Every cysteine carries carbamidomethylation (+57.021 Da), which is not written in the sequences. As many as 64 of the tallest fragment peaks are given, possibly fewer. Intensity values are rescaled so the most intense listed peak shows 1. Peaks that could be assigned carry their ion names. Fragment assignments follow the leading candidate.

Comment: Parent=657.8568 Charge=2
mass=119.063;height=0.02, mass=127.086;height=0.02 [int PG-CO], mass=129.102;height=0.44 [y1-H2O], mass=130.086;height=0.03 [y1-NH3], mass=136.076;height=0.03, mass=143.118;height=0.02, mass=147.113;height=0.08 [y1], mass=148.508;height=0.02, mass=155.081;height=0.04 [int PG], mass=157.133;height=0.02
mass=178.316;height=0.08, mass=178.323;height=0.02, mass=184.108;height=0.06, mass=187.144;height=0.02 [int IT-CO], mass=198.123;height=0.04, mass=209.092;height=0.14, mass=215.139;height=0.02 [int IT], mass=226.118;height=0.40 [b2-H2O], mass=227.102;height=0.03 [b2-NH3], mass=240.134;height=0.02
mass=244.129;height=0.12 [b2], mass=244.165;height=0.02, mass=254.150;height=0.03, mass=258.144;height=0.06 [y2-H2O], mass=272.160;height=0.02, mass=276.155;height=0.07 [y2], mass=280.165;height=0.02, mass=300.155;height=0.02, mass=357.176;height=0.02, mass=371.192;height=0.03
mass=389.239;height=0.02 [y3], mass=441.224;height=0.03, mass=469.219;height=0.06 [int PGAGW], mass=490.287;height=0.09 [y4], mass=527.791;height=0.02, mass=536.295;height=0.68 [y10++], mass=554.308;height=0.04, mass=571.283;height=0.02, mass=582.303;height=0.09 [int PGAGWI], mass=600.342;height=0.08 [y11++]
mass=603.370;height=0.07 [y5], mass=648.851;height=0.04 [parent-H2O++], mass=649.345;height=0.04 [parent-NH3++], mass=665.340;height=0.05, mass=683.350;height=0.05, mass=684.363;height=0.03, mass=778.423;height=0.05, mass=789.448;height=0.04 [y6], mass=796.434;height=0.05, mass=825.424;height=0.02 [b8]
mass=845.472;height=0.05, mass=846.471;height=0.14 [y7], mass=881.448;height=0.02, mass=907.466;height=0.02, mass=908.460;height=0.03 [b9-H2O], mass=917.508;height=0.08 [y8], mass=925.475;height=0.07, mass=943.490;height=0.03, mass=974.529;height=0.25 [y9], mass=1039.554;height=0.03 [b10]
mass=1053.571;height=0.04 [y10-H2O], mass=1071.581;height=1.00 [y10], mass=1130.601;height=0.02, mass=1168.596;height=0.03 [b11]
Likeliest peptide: DKPGAGWITIEK
Conf.: 99%
PTMs: none; Calculated monoisotopic mass: 1313.6980 Da; Precursor error: +0.8 ppm; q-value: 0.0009; Termini: one end was not made by the enzyme; Order not fixed by the main ion series: none

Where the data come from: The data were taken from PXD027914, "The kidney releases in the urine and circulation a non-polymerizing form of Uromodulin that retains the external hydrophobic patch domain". Sample details: organism: Homo sapiens; method: Orbitrap Fusion Lumos, trypsin digest, EThcD. Enzymatic digestion was performed using trypsin. Precursor fragmentation: HCD.